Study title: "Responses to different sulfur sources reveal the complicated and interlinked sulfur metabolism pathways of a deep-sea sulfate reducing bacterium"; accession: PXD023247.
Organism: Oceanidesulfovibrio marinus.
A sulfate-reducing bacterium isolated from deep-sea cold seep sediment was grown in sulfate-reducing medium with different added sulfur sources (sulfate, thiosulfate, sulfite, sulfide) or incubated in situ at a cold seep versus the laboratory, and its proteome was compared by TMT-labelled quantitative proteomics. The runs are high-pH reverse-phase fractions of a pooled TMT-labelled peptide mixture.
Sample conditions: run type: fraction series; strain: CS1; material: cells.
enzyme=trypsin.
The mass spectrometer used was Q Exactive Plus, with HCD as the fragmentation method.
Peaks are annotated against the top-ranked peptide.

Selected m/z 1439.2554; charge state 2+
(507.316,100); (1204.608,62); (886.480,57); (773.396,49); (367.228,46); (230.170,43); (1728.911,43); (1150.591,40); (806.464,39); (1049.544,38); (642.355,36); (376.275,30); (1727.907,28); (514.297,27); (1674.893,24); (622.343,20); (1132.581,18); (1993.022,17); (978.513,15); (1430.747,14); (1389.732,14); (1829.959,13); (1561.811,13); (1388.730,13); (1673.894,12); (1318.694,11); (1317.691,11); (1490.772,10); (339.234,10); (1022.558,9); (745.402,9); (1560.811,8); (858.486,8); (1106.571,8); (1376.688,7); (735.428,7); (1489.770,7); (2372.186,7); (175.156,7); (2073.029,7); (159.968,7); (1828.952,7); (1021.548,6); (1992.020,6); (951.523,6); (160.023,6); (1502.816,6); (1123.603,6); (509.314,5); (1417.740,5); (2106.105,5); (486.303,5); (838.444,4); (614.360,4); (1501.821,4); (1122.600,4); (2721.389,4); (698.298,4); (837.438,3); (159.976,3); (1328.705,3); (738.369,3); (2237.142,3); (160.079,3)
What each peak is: [(376.275, "y1"), (507.316, "y2"), (622.343, "y3"), (735.428, "y4"), (806.464, "y5"), (978.513, "y7"), (1204.608, "y9"), (1317.691, "y10"), (1388.730, "y11"), (1501.821, "y12"), (1727.907, "y14"), (1828.952, "y15"), (1992.020, "y16"), (367.228, "b1"), (514.297, "b2"), (642.355, "b3"), (773.396, "b4"), (886.480, "b5"), (1049.544, "b6"), (1150.591, "b7"), (1376.688, "b9"), (1489.770, "b10"), (1560.811, "b11"), (1673.894, "b12"), (1132.581, "b7-H2O"), (339.234, "a1"), (486.303, "a2"), (614.360, "a3"), (745.402, "a4"), (858.486, "a5"), (1021.548, "a6"), (1122.600, "a7"), (1430.747, "p-NH3++"), (230.170, "whole tag"), (1318.694, "y10 M+1"), (1389.732, "y11 M+1"), (1490.772, "b10 M+1"), (1502.816, "y12 M+1"), (1561.811, "b11 M+1"), (1674.893, "b12 M+1"), (1728.911, "y14 M+1"), (1829.959, "y15 M+1")]
Possible sequences:
- [TMT6plex]-HFQMIYTPEIALPEGDALDMK[TMT6plex]: firm
Modified residues: a TMT 6/10/11-plex tag on the N-terminus and a TMT 6/10/11-plex tag on K21 | Calculated mass: 2876.4858 Da | Precursor mass error: +3.6 ppm | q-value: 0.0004 | From protein: DUF4198 domain-containing protein (DQK91_18590, A0A6P1ZCS2) | Location: 21-41 | Precursor neutral mass: 2876.496 Da | Cleavage: one end was not made by the enzyme